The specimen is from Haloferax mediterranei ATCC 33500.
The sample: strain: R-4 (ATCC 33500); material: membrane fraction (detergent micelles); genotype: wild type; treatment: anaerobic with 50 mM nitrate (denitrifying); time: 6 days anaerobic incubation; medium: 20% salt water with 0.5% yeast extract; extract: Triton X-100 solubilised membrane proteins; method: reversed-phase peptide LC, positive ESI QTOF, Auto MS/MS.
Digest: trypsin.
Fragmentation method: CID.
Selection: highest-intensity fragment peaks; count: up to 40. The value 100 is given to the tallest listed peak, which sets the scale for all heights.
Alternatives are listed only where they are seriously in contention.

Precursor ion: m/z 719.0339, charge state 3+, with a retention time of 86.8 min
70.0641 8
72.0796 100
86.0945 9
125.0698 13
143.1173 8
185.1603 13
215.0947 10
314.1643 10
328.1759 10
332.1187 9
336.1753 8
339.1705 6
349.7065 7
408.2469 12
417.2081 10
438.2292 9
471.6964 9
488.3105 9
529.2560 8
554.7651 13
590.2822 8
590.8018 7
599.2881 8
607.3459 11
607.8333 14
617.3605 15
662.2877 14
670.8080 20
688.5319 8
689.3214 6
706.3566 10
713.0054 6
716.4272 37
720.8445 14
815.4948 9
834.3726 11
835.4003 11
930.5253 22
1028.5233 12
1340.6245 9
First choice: VN(deam)DFVAHGTPSVDVVETLVR (75%); or something unlisted (25%)
Observed mass: 2154.080 Da
Fragment assignments:
70.0641 8 imm. P
72.0796 100 imm. V
86.0945 9 imm. L/I
125.0698 13 unknown
143.1173 8 unknown
185.1603 13 unknown
215.0947 10 unknown
314.1643 10 unknown
328.1759 10 unknown
332.1187 9 unknown
336.1753 8 unknown
339.1705 6 unknown
349.7065 7 y6-H2O++
408.2469 12 y7++
417.2081 10 unknown
438.2292 9 unknown
471.6964 9 unknown
488.3105 9 y4
529.2560 8 unknown
554.7651 13 b11-H2O++
590.2822 8 unknown
590.8018 7 unknown
599.2881 8 unknown
607.3459 11 y11++
607.8333 14 unknown
617.3605 15 y5
662.2877 14 b13-NH3++
670.8080 20 b13++
688.5319 8 unknown
689.3214 6 unknown
706.3566 10 unknown
713.0054 6 unknown
716.4272 37 y6
720.8445 14 unknown
815.4948 9 y7
834.3726 11 unknown
835.4003 11 unknown
930.5253 22 y8
1028.5233 12 y19++
1340.6245 9 b13